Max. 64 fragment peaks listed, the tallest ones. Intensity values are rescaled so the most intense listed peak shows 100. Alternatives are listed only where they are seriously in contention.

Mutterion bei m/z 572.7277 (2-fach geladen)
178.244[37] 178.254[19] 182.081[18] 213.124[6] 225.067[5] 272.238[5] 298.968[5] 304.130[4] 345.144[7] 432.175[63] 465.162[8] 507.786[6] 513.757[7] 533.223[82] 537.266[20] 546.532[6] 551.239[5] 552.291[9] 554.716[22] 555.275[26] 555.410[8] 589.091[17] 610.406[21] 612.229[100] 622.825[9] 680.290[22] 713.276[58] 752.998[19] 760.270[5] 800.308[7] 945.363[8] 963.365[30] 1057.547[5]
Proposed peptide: DSDFFTSYY (confident, 99%)
Elemental formula: C54H65N9O19; Precursor error: +1.0 ppm; Bond coverage: 5 of 8; Protein: Tetratricopeptide repeat protein 17 (TTC17, Q96AE7); Protein positions: 291-299; Species: Homo sapiens
Labelled peaks: 182.081 y_1 | 345.144 y_2 | 432.175 y_3 | 533.223 y_4 | 680.290 y_5 | 465.162 b_4 | 612.229 b_5 | 713.276 b_6 | 800.308 b_7 | 963.365 b_8 | 945.363 b_8-H2O

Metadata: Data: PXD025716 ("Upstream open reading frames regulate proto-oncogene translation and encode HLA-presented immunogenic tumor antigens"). Sample: Homo sapiens. No protease was used to prepare these peptides. Fragmentation = CID.